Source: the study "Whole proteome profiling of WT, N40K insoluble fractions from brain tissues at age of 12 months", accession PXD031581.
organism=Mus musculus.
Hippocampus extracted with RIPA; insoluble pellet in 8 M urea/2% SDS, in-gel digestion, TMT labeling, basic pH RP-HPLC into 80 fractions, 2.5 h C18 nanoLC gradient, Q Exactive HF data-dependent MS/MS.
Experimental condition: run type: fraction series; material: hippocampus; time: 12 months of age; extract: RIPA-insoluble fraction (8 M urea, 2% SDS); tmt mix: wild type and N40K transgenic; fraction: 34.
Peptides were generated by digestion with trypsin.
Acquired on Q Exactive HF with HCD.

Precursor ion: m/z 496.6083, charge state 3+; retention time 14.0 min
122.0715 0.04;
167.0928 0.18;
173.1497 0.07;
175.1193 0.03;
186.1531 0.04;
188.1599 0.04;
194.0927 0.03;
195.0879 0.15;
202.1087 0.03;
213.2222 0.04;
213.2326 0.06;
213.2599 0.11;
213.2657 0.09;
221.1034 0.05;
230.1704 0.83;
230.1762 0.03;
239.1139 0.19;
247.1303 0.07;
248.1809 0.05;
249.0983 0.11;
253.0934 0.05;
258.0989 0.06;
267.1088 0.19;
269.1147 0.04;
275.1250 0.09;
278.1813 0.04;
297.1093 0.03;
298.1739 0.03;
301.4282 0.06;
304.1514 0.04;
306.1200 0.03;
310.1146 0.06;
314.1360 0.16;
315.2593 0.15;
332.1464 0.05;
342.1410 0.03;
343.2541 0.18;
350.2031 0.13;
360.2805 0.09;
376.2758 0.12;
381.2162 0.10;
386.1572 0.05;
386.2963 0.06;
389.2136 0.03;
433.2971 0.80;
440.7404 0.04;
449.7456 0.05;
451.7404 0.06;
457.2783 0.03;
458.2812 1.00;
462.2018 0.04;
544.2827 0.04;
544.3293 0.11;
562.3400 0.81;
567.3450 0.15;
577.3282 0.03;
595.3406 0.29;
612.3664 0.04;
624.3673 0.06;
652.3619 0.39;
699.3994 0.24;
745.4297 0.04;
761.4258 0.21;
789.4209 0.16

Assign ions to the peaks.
{"376.2758": "y1 +K[+229.1629]", "433.2971": "y2 +G", "562.3400": "y3 +E", "699.3994": "y4 +H", "350.2031": "y4++", "343.2541": "b1 +[+229.1629]-I", "458.2812": "b2 +D", "595.3406": "b3 +H", "298.1739": "b3++", "652.3619": "b4 +G", "789.4209": "b5 +H", "544.3293": "y3-H2O", "577.3282": "b3-H2O", "315.2593": "a1", "567.3450": "a3", "624.3673": "a4", "761.4258": "a5", "167.0928": "internal HG-CO", "195.0879": "internal HG", "239.1139": "internal HE-CO", "247.1303": "internal HH-CO", "249.0983": "internal HE-H2O", "253.0934": "internal DH", "267.1088": "internal HE", "275.1250": "internal HH", "310.1146": "internal DHG", "332.1464": "internal HGH", "230.1704": "cleaved tag"}

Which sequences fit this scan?
  [+229.1629]-IDHGHHEGK[+229.1629] [high, 99%]